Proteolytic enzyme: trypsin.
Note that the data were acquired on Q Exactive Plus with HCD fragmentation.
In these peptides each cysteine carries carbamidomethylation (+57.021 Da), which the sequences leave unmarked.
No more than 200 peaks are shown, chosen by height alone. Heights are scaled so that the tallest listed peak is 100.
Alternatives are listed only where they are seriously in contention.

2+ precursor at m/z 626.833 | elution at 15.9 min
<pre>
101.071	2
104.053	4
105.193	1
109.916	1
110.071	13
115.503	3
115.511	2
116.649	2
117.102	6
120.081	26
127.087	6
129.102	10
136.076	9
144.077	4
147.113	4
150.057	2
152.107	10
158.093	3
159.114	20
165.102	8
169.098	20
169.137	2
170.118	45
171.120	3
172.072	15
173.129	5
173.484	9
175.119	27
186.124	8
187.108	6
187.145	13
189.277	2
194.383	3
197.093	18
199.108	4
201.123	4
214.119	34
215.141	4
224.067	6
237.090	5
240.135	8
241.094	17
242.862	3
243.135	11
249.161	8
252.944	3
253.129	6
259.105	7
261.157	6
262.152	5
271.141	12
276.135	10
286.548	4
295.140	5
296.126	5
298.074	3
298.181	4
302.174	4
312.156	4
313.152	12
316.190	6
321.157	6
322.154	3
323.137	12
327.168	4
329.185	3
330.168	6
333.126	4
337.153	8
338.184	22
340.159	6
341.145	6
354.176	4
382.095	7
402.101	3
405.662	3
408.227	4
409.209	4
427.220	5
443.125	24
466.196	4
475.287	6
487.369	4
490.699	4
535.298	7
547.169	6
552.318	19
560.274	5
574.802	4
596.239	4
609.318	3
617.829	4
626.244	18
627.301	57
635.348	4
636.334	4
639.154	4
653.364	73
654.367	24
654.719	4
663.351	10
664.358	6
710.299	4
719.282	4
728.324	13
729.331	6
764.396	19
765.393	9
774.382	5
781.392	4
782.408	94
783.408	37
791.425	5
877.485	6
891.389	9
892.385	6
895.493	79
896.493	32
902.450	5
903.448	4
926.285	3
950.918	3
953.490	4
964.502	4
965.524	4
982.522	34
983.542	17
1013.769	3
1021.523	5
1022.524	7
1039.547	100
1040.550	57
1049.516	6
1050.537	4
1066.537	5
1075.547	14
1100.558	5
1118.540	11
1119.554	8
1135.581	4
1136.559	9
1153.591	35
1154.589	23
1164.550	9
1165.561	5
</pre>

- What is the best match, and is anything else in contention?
  VNGSLETK(hib)YR
Est. probability: 90%
Alternative assignments: none

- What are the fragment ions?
  1039.547: y8, 782.408: y5, 895.493: y6, 653.364: y4, 1040.550: y8 isotope, 783.408: y5 isotope, 1153.591: y9, 982.522: y7, 214.119: b2, 896.493: y6 isotope, 175.119: y1, 654.367: y4 isotope, 1154.589: y9 isotope, 338.184: y2, 764.396: y5-18, 552.318: y3, 197.093: b2-17, 241.094: internal NGS-18, 172.072: internal NG, 271.141: b3, 243.135: internal LE, 765.393: y5-18 isotope, 1136.559: y9-17, 136.076: Imm-Y, 186.124: a2, 1022.524: y8-17, 259.105: internal NGS, 340.159: b4-18, 321.157: y2-17, 341.145: b4-17, 316.190: internal TK(hib), 330.168: internal SLE, 253.129: b3-18, 877.485: y6-18, 173.129: internal SL-28, 201.123: internal SL, 636.334: y4-17, 635.348: y4-18, 312.156: internal SLE-18, 215.141: internal LE-28, 144.077: internal NG-28, 617.829: prec-18^2, 1135.581: y9-18, 158.093: y1-17

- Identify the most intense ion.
  Identity of m/z 1039.547: y8 - the last 8 residues (GSLETKYR), charge 1+.

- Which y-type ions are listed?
  y1, y2, y3, y4, y5, y6, y7, y8 and y9.

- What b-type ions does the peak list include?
  b2 and b3.

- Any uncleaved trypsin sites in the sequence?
  It has none.